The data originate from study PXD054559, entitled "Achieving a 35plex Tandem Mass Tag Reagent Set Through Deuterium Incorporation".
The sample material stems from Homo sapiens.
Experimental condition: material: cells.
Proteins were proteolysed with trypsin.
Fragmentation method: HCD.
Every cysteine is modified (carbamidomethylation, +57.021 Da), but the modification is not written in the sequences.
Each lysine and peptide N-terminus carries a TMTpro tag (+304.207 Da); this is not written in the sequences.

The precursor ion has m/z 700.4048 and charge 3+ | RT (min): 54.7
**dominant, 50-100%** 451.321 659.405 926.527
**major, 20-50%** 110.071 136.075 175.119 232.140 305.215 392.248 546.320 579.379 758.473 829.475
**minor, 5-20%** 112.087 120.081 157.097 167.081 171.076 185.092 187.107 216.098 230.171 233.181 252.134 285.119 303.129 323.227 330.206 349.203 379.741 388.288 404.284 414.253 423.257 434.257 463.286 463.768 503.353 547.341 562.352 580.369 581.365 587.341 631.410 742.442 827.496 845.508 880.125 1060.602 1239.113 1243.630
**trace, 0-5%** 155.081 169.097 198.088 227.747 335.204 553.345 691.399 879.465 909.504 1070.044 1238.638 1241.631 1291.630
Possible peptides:
1. SPGIVSTNLPSYQK (firm, 99%)
Precursor mass error: +0.3 ppm
Intensity explained: 62%
Bond coverage: 11 of 13
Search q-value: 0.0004
Source protein: Myotubularin-related protein 13 (SBF2, Q86WG5)
Position in protein: 1687-1700
Taxon: Homo sapiens
Neutral mass: 2098.193 Da
Peaks accounted for:
* 451.32 = y1
* 579.38 = y2
* 742.44 = y3
* 829.48 = y4
* 926.53 = y5
* 463.77 = y5++
* 392.25 = b1
* 546.32 = b3
* 659.41 = b4
* 758.47 = b5
* 845.51 = b6
* 1060.60 = b8
* 562.35 = y2-NH3
* 909.50 = y5-NH3
* 827.50 = b6-H2O
* 631.41 = a4
* 155.08 = internal PG
* 157.10 = internal PS-CO
* 167.08 = internal PS-H2O
* 169.10 = internal VS-H2O
* 185.09 = internal PS
* 187.11 = internal VS
* 198.09 = internal TN-H2O
* 216.10 = internal TN
* 285.12 = internal STN-H2O
* 303.13 = internal STN
* 136.08 = immonium Y
* 305.22 = tag ion